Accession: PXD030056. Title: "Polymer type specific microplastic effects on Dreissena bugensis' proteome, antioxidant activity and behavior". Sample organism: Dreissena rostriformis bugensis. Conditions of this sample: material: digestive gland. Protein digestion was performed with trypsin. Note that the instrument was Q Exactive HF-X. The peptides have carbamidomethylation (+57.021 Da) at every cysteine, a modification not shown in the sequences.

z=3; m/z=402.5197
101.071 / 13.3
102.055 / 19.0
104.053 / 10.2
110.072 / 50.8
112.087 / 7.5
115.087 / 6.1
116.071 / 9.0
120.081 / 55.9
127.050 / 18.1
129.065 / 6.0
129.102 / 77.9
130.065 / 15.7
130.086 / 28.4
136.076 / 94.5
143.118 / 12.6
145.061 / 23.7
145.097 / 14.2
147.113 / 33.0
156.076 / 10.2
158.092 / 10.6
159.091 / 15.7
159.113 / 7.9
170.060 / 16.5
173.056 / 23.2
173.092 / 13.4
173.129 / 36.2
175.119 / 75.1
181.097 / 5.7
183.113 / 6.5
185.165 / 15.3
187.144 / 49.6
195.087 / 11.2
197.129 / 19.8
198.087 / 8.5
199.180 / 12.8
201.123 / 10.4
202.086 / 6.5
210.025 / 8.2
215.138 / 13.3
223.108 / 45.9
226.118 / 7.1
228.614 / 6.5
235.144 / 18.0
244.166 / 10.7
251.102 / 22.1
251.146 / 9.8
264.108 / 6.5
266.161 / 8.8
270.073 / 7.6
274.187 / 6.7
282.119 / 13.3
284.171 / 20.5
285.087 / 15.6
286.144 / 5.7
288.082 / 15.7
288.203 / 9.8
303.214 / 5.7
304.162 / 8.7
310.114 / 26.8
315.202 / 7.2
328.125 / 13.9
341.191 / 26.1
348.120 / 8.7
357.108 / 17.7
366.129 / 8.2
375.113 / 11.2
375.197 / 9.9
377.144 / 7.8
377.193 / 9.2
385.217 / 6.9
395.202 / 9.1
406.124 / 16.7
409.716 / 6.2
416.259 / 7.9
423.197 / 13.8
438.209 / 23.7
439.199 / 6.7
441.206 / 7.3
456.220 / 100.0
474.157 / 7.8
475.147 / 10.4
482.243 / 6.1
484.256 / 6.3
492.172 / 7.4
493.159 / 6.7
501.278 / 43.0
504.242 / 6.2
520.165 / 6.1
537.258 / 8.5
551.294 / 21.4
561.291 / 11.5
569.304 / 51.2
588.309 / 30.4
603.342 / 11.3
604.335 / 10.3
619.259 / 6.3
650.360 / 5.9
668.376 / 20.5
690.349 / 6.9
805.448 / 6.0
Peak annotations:
| m/z | ion |
|---|---|
| 147.113 | y1 +K |
| 284.171 | y2 +H |
| 341.191 | y3 +G |
| 456.220 | y4 +N[Deamidated] |
| 228.614 | y4++ |
| 569.304 | y5 +I |
| 668.376 | y6 +V |
| 173.056 | b2 +DG |
| 288.082 | b3 +D |
| 375.113 | b4 +S |
| 129.102 | y1-H2O |
| 130.086 | y1-NH3 |
| 266.161 | y2-H2O |
| 438.209 | y4-H2O |
| 270.073 | b3-H2O |
| 357.108 | b4-H2O |
| 520.165 | b5-H2O |
| 145.061 | a2 |
| 310.114 | int(N[Deamidated]GH) |
| 348.120 | int(DSY-H2O) |
| 366.129 | int(DSY) |
| 423.197 | int(IN[Deamidated]GH) |
| 110.072 | immonium H |
| 136.076 | immonium Y |
Suggested sequence: DGDSYVIN[Deamidated]GHK (near certain)
Molecular formula: C51H76N14O20
Precursor error: +1.0 ppm
Matched intensity: 40%
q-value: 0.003
Source protein: Acyl-CoA dehydrogenase (DPMN_187919, A0A9D4DPW6)
Location: 169-179
Precursor neutral mass: 1204.537 Da